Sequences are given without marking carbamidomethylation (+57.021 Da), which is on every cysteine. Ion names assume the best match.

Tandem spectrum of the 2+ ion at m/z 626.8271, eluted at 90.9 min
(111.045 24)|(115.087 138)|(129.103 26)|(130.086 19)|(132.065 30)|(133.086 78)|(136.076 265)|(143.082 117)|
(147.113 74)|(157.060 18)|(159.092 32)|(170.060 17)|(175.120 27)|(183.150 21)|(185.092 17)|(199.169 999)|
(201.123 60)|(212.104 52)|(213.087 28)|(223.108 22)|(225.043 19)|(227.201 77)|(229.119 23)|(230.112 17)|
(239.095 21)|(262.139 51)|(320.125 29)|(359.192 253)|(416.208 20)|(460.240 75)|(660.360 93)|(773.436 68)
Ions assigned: y1+ +K at 147.11 | y2+ +D at 262.14 | y3+ +P at 359.19 | y4+ +T at 460.24 | y6+ +SL at 660.36 | y7+ +L at 773.44 | b2+ +AA at 143.08 | b3+ +S at 230.11 | y1-H2O+ at 129.10 | y1-NH3+ at 130.09 | b3-H2O+ at 212.10 | a2+ at 115.09 | int. PD-CO at 185.09 | int. LS at 201.12 | int. PD at 213.09 | imm(Y) at 136.08
Assignment: AASSYLSLTPDK (confidence 99%)
Modifications: none | Molecular formula: C55H89N13O20 | Mass error: +4.0 ppm | Share of listed intensity explained: 48% | Backbone bonds with an ion: 8 of 11

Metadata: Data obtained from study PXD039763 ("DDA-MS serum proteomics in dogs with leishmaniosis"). The sample comes from Canis lupus familiaris. Recorded for this sample: material: serum; extract: SCX elution 100 mM NH4HCO3. The peptides come from proteins digested with trypsin. The data come from Q Exactive.